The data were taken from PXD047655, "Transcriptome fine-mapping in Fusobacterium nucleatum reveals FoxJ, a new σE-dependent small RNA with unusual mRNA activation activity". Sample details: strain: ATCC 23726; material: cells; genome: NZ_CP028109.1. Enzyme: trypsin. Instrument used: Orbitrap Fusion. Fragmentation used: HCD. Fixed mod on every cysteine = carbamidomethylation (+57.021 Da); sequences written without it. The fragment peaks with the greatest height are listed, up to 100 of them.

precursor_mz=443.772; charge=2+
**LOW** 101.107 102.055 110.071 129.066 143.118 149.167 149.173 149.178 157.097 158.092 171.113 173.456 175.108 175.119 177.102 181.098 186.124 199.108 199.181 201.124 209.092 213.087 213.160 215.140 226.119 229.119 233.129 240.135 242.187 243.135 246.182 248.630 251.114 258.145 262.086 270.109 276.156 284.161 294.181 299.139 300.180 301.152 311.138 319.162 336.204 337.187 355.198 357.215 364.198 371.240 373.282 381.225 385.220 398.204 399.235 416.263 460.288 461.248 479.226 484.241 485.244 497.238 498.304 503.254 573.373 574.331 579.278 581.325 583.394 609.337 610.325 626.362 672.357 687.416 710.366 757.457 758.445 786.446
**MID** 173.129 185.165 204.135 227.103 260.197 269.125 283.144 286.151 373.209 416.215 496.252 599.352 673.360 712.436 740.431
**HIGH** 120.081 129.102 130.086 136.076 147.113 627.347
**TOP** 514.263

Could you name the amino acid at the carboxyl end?
Lysine (K).

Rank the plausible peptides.
ERIDLLK (firm, 99%)

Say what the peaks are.
imm(K) at 101.107, a1 at 102.055, y1-H2O at 129.102, y1-NH3 at 130.086, y1 at 147.113, int. ID-CO at 201.124, int. ID at 229.119, y2-H2O at 242.187, b4-H2O(2+) at 248.630, y2 at 260.197, b2-NH3 at 269.125, b2 at 286.151, a3 at 371.240, y3 at 373.282, b3-H2O at 381.225, int. RID at 385.220, b3 at 399.235, b4-H2O at 496.252, b4-NH3 at 497.238, int. RIDL at 498.304, b4 at 514.263, a5 at 599.352, b5-H2O at 609.337, b5-NH3 at 610.325, b5 at 627.347, a6 at 712.436, b6 at 740.431

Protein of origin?
Ribulose-phosphate 3-epimerase (rpe, D5RAU4), residues 205 to 211.

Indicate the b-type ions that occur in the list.
b2, b3, b4, b5 and b6.

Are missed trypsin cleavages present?
1 missed, following R2.